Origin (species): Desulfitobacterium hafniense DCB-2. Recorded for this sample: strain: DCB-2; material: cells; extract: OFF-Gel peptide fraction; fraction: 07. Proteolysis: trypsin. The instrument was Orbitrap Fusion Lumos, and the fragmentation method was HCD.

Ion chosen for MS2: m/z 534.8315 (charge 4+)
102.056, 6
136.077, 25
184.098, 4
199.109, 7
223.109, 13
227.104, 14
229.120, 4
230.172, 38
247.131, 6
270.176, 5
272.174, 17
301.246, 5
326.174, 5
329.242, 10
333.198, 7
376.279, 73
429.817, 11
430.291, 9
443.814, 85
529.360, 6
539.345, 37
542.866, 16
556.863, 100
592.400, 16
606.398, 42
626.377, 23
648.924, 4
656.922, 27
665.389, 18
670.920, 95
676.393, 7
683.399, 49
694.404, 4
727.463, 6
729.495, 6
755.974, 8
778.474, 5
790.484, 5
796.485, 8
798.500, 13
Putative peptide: [+229.1629]-VTVK[+229.1629]PEVELGSYK[+229.1629]
Conf.: near certain
Runners-up: none close
Formula: C90[13C]12H169N18[15N]3O27 | Monoisotopic mass: 2135.2810 Da | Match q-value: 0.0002 | Protein's organism: Desulfitobacterium hafniense | Observed mass: 2135.297 Da | Residues whose order the peaks leave open: P5-E6
Assignments:
m/z 376.279: y1
m/z 539.345: y2
m/z 270.176: y2^2
m/z 626.377: y3
m/z 683.399: y4
m/z 796.485: y5
m/z 329.242: b1
m/z 430.291: b2
m/z 529.360: b3
m/z 443.814: b4^2
m/z 556.863: b6^2
m/z 606.398: b7^2
m/z 670.920: b8^2
m/z 727.463: b9^2
m/z 755.974: b10^2
m/z 665.389: y4-H2O
m/z 333.198: y4-H2O^2
m/z 778.474: y5-H2O
m/z 790.484: b11-H2O^2
m/z 301.246: a1
m/z 199.109: int PE-CO
m/z 227.104: int PE
m/z 229.120: int EV
m/z 326.174: int PEV
m/z 102.056: immonium E
m/z 136.077: immonium Y
m/z 230.172: intact tag